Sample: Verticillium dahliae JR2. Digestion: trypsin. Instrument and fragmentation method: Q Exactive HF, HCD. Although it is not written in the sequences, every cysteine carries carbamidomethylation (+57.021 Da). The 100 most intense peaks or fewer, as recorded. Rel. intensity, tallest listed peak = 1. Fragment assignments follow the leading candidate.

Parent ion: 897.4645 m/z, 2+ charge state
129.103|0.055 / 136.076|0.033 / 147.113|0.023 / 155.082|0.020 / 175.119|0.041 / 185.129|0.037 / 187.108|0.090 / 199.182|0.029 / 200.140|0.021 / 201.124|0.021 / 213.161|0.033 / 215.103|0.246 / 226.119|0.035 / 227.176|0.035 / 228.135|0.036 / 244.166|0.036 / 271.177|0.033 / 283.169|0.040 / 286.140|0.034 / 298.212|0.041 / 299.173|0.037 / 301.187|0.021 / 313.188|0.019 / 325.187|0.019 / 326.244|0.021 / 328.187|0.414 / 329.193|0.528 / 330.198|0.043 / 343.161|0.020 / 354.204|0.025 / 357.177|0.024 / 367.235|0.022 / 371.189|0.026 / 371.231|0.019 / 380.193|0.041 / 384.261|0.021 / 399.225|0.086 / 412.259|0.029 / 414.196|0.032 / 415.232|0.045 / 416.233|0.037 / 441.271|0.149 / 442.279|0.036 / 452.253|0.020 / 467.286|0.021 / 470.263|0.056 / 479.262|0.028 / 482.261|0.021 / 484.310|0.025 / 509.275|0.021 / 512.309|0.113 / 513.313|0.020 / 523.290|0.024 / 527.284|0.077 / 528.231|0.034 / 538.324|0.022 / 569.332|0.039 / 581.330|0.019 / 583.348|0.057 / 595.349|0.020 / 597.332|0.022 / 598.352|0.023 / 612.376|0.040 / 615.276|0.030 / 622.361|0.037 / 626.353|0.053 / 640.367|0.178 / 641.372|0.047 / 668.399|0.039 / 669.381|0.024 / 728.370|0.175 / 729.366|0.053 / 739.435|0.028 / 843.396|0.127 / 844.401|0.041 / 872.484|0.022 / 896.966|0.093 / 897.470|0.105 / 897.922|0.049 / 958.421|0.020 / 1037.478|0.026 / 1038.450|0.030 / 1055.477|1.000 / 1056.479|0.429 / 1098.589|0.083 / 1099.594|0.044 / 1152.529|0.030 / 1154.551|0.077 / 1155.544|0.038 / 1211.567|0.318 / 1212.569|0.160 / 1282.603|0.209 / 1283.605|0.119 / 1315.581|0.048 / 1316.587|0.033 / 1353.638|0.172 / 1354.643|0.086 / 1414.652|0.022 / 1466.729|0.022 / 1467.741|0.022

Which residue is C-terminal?
That is arginine (R).

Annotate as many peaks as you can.
y1 (175.119), y3 (329.193), y7 (728.370), y8 (843.396), y9 (958.421), y10 (1055.477), y11 (1154.551), y12 (1211.567), y13 (1282.603), y14 (1353.638), y15 (1466.729), b2 (215.103), b3 (328.187), b4 (441.271), b5 (512.309), b6 (583.348), b7 (640.367), b8 (739.435), y10-NH3 (1038.450), b7-H2O (622.361), a2 (187.108), a7 (612.376), GP internal (155.082), LA internal (185.129), LL-CO internal (199.182), VL internal (213.161), LL internal (227.176), AGV internal (228.135), DLG internal (286.140), LLA internal (298.212), AAGV internal (299.173), LAAG internal (313.188), AGVP internal (325.187), VLL internal (326.244), y3 13C (330.198), b4 13C (442.279), b5 13C (513.313), b7 13C (641.372), y8 13C (844.401), y10 13C (1056.479), y12 13C (1212.569), y13 13C (1283.605), y14 13C (1354.643), y15 13C (1467.741)

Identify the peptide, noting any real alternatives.
DVLLAAGVPDDLGNDGPR (90%)

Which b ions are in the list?
b2, b3, b4, b5, b6, b7 and b8.

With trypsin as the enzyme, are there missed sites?
It has none.

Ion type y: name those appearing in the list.
y1, y3, y7, y8, y9, y10, y11, y12, y13, y14 and y15.